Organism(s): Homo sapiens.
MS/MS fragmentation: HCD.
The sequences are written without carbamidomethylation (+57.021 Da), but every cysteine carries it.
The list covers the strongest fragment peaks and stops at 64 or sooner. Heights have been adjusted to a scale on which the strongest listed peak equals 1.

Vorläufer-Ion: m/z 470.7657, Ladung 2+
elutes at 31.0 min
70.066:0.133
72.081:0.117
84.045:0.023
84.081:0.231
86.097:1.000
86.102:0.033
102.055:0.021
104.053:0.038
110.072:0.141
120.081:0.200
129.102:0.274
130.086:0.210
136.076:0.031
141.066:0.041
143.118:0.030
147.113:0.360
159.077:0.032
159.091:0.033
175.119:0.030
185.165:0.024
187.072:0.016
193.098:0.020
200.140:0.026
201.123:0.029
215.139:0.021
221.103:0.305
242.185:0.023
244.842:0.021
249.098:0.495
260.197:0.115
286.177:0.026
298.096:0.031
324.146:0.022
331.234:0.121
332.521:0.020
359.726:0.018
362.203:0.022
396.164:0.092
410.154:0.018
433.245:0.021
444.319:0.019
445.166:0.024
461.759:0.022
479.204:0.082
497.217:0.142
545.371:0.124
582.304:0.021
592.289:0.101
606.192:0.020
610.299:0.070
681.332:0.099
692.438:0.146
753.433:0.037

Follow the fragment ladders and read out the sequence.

From precursor m/z 470.7657 and charge 2+, the neutral mass comes to 939.517 Da.

The y series goes from the C-terminus, and its starting value is water plus a proton (19.018):
y1 147.113: +128.095 = K
y2 260.197: +113.084 = L/I
y3 331.234: +71.037 = A
y4 444.319: +113.085 = L/I
y5 545.371: +101.052 = T
y6 692.438: +147.067 = F
Difference between MH+ and the last y ion: 248.09 = maybe M(+15.99) + T; order not shown

b series read N-terminus first; origin at a proton (1.007):
b2 249.098: +248.091 = maybe M(+15.99) + T; order not shown
b3 396.164: +147.066 = F
b4 497.217: +101.053 = T
b5 610.299: +113.082 = L/I
b6 681.332: +71.033 = A
Step from the final b ion to the whole peptide (MH+ - H2O): 241.18 = maybe K + L/I; order not shown

From these steps alone: [248.091 Da]FTLALK. L stands for leucine or isoleucine, which have the same mass.

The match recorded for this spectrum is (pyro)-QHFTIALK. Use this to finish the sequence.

Gap 248.091 -> (pyro)-QH (248.091)
Peptide mass: 939.518 Da (calculated).

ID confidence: 0.99
Peak identities: a1 at 84.045, immonium K-NH3 at 84.081, immonium L/I at 86.097, immonium H at 110.072, immonium F at 120.081, y1-H2O at 129.102, y1-NH3 at 130.086, y1 at 147.113, int(TI) at 215.139, a2 at 221.103, y2-H2O at 242.185, b2 at 249.098, y2 at 260.197, int(TIA) at 286.177, y3 at 331.234, b3 at 396.164, int(FTIA) at 433.245, y4 at 444.319, precursor-H2O^2 at 461.759, b4-H2O at 479.204, b4 at 497.217, y5 at 545.371, a5 at 582.304, b5-H2O at 592.289, b5 at 610.299, b6 at 681.332, y6 at 692.438